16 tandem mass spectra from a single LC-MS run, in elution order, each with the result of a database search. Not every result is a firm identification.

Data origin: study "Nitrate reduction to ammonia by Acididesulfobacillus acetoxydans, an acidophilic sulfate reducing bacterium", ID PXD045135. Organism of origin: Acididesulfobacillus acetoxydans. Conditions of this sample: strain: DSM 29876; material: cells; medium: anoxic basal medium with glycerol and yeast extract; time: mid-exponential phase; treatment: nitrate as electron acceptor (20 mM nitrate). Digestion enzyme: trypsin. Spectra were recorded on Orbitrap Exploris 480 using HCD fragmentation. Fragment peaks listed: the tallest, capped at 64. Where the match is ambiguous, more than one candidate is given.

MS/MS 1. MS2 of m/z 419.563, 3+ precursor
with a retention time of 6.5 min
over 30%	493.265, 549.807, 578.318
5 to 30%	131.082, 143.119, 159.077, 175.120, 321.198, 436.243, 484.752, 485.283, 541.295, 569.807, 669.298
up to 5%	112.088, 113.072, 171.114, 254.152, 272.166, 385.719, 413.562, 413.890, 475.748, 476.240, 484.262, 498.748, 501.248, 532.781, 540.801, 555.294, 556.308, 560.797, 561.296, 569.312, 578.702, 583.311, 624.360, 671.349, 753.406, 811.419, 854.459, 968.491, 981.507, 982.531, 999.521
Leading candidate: TGLNTERPVNR
Conf.: secure
Backbone bonds with an ion: 8 of 10
Source protein: Methylenetetrahydrofolate reductase (DEACI_0514, A0A8S0X389)
Measured neutral mass: 1255.667 Da
Peaks accounted for: y10++ 578.318; y8++ 493.265; y9++ 549.807; y7++ 436.243; b2 159.077; y8-NH3++ 484.752; a2 131.082; y4 485.283; internal GL-CO 143.119; y10-NH3++ 569.807; y1 175.120; y5++ 321.198; y9-NH3++ 541.295; y6++ 385.719; y8-H2O++ 484.262; y7-NH3 854.459; y6-NH3 753.406; y5-NH3 624.360; y10-H2O++ 569.312; immonium R-NH3 112.088; internal GL 171.114; y8-NH3 968.491; b10-H2O++ 532.781; y9-H2O++ 540.801; internal NTER 501.248; p-H2O+++ 413.562; b3-H2O 254.152; p-NH3+++ 413.890

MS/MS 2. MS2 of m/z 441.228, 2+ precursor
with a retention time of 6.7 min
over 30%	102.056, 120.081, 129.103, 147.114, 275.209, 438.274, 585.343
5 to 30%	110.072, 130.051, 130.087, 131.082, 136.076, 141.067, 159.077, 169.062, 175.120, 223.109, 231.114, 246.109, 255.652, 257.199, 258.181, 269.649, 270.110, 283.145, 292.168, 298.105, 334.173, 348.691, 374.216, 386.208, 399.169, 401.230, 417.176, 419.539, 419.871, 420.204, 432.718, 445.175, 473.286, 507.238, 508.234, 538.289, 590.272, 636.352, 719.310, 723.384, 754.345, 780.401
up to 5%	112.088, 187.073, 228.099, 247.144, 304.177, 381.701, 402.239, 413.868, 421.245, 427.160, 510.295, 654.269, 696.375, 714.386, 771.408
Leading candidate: TGSYVQRA
Conf.: secure
Backbone bonds with an ion: 5 of 7
Source protein: Elongation factor P (efp, A0A8S0WZS4)
Measured neutral mass: 880.441 Da
Peaks accounted for: y4 473.286; immonium Y 136.076; y6 723.384; y5 636.352; p-NH3++ 432.718; b2 159.077; y3 374.216; y7 780.401; a2 131.082; b2-H2O 141.067; b5 508.234; b3 246.109; y7-H2O++ 381.701; immonium R-NH3 112.088; b3-H2O 228.099
Likely interfering peptide: RFPHEM(ox)SGGMR, 3+, precursor 440.87. Ions: y1 175.120; b2 304.177; b3 401.230; y4 420.204; y5 507.238; b4 538.289; y6 654.269

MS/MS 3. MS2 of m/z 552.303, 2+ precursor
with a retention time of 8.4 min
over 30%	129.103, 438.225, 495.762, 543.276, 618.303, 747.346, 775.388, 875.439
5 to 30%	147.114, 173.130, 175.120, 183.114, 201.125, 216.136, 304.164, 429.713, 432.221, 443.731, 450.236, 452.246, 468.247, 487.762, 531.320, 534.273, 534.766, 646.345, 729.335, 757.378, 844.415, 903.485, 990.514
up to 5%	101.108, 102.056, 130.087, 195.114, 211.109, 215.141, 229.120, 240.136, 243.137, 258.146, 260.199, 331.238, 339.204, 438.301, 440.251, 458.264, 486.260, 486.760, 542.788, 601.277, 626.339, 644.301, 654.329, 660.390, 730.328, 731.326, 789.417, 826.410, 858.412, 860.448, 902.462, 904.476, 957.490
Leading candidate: ISKEDAEALK
Conf.: secure
Backbone bonds with an ion: 8 of 9
Source protein: Large ribosomal subunit protein bL12 (rplL, A0A8S0WEH6)
Measured neutral mass: 1102.591 Da
Peaks accounted for: y1-H2O 129.103; y9++ 495.762; y7 775.388; b2 201.125; y8++ 452.246; y9 990.514; y8 903.485; y1 147.114; y6 646.345; b2-H2O 183.114; b8 844.415; a2 173.130; y7-H2O 757.378; y8-NH3++ 443.731; y5 531.320; y9-H2O++ 486.760; y3 331.238; y1-NH3 130.087; y2 260.199; immonium E 102.056; b4 458.264; b4-H2O 440.251; b9 957.490; immonium K 101.108
Likely interfering peptide: EVKEWQER, 2+, precursor 552.28. Ions: y1 175.120; b2 229.120; y2 304.164; y3 432.221; b4 486.260; y4 618.303; y5 747.346; y6 875.439

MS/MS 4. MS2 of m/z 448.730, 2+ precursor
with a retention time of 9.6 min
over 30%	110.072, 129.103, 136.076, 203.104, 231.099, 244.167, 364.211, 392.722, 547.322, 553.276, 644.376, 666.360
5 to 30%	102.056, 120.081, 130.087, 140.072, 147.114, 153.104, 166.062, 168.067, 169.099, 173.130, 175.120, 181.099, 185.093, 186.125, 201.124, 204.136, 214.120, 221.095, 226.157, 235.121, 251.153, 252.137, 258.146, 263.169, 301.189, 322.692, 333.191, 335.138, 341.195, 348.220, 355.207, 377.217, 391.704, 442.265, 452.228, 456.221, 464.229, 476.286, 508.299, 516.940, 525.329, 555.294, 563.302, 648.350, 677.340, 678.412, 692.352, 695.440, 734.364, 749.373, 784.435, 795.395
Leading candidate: TELTYNR
Conf.: secure
Backbone bonds with an ion: 4 of 6
Source protein: Mitochondrial-processing peptidase subunit beta (DEACI_0968, A0A8S0W9E5)
Measured neutral mass: 895.445 Da
Peaks accounted for: y5 666.360; a2 203.104; y4 553.276; b2 231.099; immonium Y 136.076; y1 175.120; y3 452.228; y5-H2O 648.350; immonium E 102.056
Likely interfering peptide: YGNVMASR, 2+, precursor 449.22. Ions: b2 221.095; y3 333.191; b3 335.138; y4 464.229; y5 563.302; y6 677.340; y7 734.364

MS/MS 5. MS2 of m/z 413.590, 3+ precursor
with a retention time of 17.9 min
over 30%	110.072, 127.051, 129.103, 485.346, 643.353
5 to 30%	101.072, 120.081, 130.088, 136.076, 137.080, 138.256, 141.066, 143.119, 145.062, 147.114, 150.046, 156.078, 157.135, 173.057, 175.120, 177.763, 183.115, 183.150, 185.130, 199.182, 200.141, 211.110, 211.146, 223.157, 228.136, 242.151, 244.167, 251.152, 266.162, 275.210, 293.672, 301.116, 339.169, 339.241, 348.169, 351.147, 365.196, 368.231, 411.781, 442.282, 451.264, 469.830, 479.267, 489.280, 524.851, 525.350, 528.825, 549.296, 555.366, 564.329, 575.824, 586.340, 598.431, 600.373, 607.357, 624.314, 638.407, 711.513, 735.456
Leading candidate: GDQVQLLPIKK
Conf.: secure
Backbone bonds with an ion: 7 of 10
Source protein: Sporulation protein YtfJ (Spore_YtfJ) (DEACI_1997, A0A8S0WY78)
Measured neutral mass: 1237.748 Da
Peaks accounted for: y4 485.346; y1-H2O 129.103; y1 147.114; immonium Q 101.072; y2 275.210; a2 145.062; y5 598.431; y1-NH3 130.088; y9-NH3++ 525.350; internal PIK 339.241; b3 301.116; b2 173.057; y7-NH3++ 411.781; y8++ 469.830; y6 711.513

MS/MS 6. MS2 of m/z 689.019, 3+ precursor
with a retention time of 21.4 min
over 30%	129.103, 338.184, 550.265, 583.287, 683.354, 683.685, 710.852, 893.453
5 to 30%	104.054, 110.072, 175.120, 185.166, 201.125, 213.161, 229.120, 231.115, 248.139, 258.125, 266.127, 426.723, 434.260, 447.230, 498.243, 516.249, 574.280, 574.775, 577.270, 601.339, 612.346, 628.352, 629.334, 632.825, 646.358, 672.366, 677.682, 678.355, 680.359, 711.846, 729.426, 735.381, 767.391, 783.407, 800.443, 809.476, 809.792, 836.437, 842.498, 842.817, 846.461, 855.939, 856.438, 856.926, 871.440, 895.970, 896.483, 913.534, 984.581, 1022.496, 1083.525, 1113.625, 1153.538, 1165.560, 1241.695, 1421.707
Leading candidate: (pyro)-QFKEIPGIM(ox)EGTGKPDYR
Conf.: probable
Backbone bonds with an ion: 11 of 17
Source protein: Putative K(+)-stimulated pyrophosphate-energized sodium pump (hppA, A0A8S0VVN1)
Measured neutral mass: 2064.035 Da
Peaks accounted for: y2 338.184; y8 893.453; y4 550.265; y9 1022.496; b5 629.334; immonium M 104.054; y6 735.381; b4 516.249; y1 175.120; y7 836.437; b7 783.407; y5 678.355; a5 601.339; y8++ 447.230; b4-H2O 498.243; a2 231.115

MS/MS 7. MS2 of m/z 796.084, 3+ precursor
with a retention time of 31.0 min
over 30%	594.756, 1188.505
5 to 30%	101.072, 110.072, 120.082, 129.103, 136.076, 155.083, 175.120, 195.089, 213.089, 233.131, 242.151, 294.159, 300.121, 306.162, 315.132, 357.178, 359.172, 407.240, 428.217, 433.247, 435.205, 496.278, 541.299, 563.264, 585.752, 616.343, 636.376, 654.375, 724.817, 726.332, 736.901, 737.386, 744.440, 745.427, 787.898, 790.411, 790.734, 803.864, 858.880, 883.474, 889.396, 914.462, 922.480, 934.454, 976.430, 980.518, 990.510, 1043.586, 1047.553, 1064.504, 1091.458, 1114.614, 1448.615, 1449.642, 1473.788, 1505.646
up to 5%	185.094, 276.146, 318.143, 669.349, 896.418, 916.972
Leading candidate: HGVIFSDGTPFNAEAVKVNIDR
Conf.: probable
Backbone bonds with an ion: 10 of 21
Source protein: Glutathione-binding protein GsiB (DEACI_1382, A0A8S0WN53)
Measured neutral mass: 2385.230 Da
Peaks accounted for: y1 175.120; p-NH3+++ 790.411; immonium H 110.072; b3 294.159; y9 1043.586; y13++ 736.901; immonium F 120.082; y6 744.440; y10 1114.614; y18++ 990.510; b2 195.089; b4 407.240; y5 616.343; y17++ 916.972; b9-H2O 896.418; b3-H2O 276.146
Likely interfering peptide: LDQALLQTGPYPDSYYQEMR, 3+, precursor 796.71. Ions: y2 306.162; b3 357.178; b4 428.217; y3 435.205; b5 541.299; y4 563.264; y5 726.332; y6 889.396; y7 976.430; y8 1091.458; y9 1188.505; y11 1448.615; y12 1505.646

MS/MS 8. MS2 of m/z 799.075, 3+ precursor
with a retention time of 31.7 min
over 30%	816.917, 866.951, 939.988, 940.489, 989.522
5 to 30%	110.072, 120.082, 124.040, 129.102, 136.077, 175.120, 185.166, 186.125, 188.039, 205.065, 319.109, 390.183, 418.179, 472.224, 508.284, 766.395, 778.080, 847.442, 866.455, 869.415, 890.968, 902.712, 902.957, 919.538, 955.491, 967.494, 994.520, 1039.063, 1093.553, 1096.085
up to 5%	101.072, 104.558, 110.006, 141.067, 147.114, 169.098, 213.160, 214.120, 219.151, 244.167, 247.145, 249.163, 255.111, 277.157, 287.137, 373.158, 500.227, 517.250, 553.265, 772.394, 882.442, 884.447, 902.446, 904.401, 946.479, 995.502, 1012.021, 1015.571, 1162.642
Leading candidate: GM(ox)NVVFVTTAQTDEEARELLR
Conf.: probable
Backbone bonds with an ion: 9 of 20
Source protein: Large ribosomal subunit protein uL5 (rplE, A0A8S0VVW0)
Measured neutral mass: 2394.203 Da
Peaks accounted for: y16++ iso1 940.489; y17++ 989.522; y16++ 939.988; y15++ iso1 866.951; y14++ 816.917; y15++ 866.455; b3 319.109; y19++ 1096.085; b4 418.179; b2 205.065; a4 390.183; y18++ 1039.063; internal NV-CO 186.125; y1 175.120; immonium F 120.082; y13++ 766.395; y8++ 508.284; b2-CH4SO 141.067; internal NV 214.120; b5 517.250; internal VF-CO 219.151; b3-CH4SO 255.111; b5-NH3 500.227; y8 1015.571; internal VF 247.145; immonium Q 101.072

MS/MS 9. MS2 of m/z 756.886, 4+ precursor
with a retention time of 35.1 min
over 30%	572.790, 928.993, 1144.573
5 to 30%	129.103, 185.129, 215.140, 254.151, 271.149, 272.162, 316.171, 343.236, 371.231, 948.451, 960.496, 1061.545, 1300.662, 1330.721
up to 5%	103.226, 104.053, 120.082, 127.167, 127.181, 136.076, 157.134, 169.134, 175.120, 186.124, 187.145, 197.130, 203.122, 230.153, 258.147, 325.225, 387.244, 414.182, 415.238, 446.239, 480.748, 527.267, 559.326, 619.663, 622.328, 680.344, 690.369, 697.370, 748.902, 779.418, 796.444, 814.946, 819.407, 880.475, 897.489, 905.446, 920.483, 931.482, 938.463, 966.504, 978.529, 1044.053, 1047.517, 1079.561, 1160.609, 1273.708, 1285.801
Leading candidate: SIADKAEGKPGVIFPAFSDYGLEEAVEGK
Conf.: uncertain
Measured neutral mass: 3023.515 Da
Peaks accounted for: b3-H2O 254.151; b3 272.162; y1-H2O 129.103; b20++ 1047.517; b5++ 258.147; immonium Y 136.076; y2-H2O 186.124; immonium F 120.082; y9 931.482
Likely interfering peptide: IAMVPMANLGLVTPEGSWTKR, 3+, precursor 757.74. Ions: y1 175.120; b2 185.129; b3 316.171; b4 415.238; y8 960.496; y10 1160.609

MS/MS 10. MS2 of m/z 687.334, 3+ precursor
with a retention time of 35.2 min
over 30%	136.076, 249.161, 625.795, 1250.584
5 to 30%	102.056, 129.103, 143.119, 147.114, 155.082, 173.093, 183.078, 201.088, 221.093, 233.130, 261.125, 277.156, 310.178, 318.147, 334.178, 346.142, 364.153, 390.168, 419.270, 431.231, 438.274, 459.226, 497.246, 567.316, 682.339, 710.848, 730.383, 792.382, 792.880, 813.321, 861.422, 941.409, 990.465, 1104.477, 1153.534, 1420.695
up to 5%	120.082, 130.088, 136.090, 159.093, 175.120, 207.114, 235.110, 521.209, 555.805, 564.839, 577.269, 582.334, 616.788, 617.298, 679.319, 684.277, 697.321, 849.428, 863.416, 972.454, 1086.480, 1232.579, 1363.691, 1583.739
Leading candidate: EAYIYGLPYEMYEKYK
Conf.: secure
Backbone bonds with an ion: 14 of 15
Source protein: Acetate kinase (ackA, A0A8S0Y446)
Measured neutral mass: 2058.980 Da
Peaks accounted for: y9++ 625.795; immonium Y 136.076; y9 1250.584; internal YI-CO 249.161; a2 173.093; internal IYG 334.178; b2 201.088; y7 990.465; y12++ iso1 792.880; internal YG 221.093; y12++ 792.382; y6 861.422; y8 1153.534; internal YGLP 431.231; b3 364.153; internal PY-CO 233.130; y1-H2O 129.103; y11++ 710.848; internal YI 277.156; internal PYE 390.168; y5 730.383; b3-H2O 346.142; internal PY 261.125; y10++ 682.339; b2-H2O 183.078; y3 438.274; a1 102.056; y11 1420.695; b4-H2O 459.226; y1 147.114; y2 310.178; internal YIYG 497.246; internal PYEMYE 813.321; y4 567.316; internal PYEM 521.209; y8++ 577.269; y9-H2O++ 616.788; internal PYEMY 684.277; internal AY-CO 207.114; y7-H2O 972.454; y1-NH3 130.088; y9-H2O 1232.579; b6 697.321; internal AY 235.110; b6-H2O 679.319

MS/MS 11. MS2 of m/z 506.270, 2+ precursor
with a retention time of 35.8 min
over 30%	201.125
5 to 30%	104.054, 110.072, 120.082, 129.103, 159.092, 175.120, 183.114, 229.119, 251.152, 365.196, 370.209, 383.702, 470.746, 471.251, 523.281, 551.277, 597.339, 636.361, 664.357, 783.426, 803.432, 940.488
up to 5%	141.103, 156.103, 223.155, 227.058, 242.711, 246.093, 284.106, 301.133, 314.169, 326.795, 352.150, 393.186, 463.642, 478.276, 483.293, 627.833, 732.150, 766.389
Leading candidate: DIWNLHLT
Conf.: secure
Backbone bonds with an ion: 4 of 7
Source protein: Glycerol-3-phosphate responsive antiterminator (DEACI_1300, A0A8S0XVW6)
Measured neutral mass: 1010.525 Da
Peaks accounted for: a2 201.125; immonium W 159.092; y6 783.426; y6-NH3++ 383.702; y3 370.209; internal WNLH 551.277; internal LH 251.152; internal NLH 365.196; immonium H 110.072; y5 597.339; b2 229.119; internal WN 301.133; y4 483.293; y6-NH3 766.389; internal LH-CO 223.155; internal NLHL 478.276

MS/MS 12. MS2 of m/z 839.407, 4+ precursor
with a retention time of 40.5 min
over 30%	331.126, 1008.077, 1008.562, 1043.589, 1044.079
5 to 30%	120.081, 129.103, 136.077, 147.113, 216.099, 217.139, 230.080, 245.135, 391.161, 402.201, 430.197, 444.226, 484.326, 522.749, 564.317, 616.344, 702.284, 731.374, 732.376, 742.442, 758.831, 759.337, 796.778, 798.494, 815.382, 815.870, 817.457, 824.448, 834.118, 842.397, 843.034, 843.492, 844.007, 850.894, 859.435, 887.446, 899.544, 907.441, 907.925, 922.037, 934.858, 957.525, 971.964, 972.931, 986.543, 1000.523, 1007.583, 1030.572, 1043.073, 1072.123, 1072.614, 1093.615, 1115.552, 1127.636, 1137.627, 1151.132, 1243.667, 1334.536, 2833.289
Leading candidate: GEHHPQGWTEEDLLALEPSLNAAQDALEQR
Conf.: probable
Backbone bonds with an ion: 10 of 29
Source protein: Glucose-6-phosphate isomerase (pgi, A0A8S0XBH7)
Measured neutral mass: 3353.599 Da
Peaks accounted for: b15++ 850.894; b14++ 815.382; b13++ iso1 759.337; y5 616.344; y7 859.435; b17++ 971.964; b13++ 758.831; b16++ 907.441; y10 1115.552; y7-NH3 842.397; y6 731.374; b12++ 702.284

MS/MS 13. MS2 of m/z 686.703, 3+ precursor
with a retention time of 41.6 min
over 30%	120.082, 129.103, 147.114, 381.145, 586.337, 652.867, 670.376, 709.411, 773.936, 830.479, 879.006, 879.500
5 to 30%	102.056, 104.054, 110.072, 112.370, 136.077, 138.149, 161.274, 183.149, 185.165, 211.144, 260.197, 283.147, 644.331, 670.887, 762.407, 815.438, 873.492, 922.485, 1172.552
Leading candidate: EGDPLEIFVDREGEVILK
Conf.: probable
Backbone bonds with an ion: 7 of 17
Source protein: Stage V sporulation protein T (DEACI_0532, A0A8S0W1U2)
Measured neutral mass: 2057.087 Da
Peaks accounted for: y13++ 773.936; y1-H2O 129.103; y15++ iso1 879.500; y12++ 709.411; immonium F 120.082; y15+++ 586.337; y14++ 830.479; b4-H2O 381.145; y15++ 879.006; y11++ 652.867; y1 147.114; y2 260.197; a1 102.056

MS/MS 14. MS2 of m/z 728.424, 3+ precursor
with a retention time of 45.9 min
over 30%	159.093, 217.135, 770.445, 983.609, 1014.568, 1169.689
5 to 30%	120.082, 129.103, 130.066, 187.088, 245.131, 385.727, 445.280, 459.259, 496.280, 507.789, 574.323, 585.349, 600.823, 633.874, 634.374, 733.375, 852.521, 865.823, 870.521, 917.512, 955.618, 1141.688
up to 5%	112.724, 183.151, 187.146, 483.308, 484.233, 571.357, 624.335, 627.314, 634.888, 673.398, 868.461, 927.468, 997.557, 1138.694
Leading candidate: VGLFRPISLWPFPVEGLQK
Conf.: probable
Backbone bonds with an ion: 8 of 18
Source protein: Ketoisovalerate oxidoreductase subunit VorB (DEACI_0621, A0A8S0Y1U5)
Measured neutral mass: 2182.250 Da
Peaks accounted for: y7 770.445; immonium W 159.093; y9 1014.568; b9 983.609; b10 1169.689; internal PF-CO 217.135; a9 955.618; y7++ 385.727; a10 1141.688; y8 917.512; internal PF 245.131; y9++ 507.789; b8 870.521; b11++ iso1 634.374; b11++ 633.874; y5 574.323; y10++ 600.823; b10++ 585.349; y4 445.280; a2 129.103; internal PVEGL 496.280; b8-H2O 852.521; immonium F 120.082; y8++ 459.259; internal PVEGLQ 624.335; b9-H2O++ 483.308; y6 673.398; internal PFPVEG 627.314

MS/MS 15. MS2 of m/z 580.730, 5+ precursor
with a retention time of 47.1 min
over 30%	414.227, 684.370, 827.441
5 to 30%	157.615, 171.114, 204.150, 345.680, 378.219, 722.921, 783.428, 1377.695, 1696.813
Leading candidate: IRVEDAVGSVLLHDLTQILPGESKGPR
Conf.: uncertain
Measured neutral mass: 2898.614 Da
Peaks accounted for: y8 827.441; b6 684.370; y8++ 414.227; internal AV 171.114; b7 783.428

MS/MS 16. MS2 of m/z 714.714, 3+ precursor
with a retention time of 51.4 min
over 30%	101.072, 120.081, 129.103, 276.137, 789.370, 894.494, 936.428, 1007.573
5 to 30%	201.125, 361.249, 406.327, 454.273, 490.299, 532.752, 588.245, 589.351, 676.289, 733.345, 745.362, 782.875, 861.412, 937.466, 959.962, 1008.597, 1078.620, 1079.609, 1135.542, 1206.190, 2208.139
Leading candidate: SEKSDELFQALGTFVETLK
Conf.: probable
Backbone bonds with an ion: 9 of 18
Source protein: Glutamate/leucine/phenylalanine/valine dehydrogenase signature (DEACI_0616, A0A8S0X3C6)
Measured neutral mass: 2141.120 Da
Peaks accounted for: immonium F 120.081; y8 894.494; b7 789.370; immonium Q 101.072; y9 1007.573; b8 936.428; y1-H2O 129.103; internal FQ 276.137; y10 1078.620; b10 1135.542; b9++ 532.752; b6 676.289; y4 490.299; y5 589.351; y3 361.249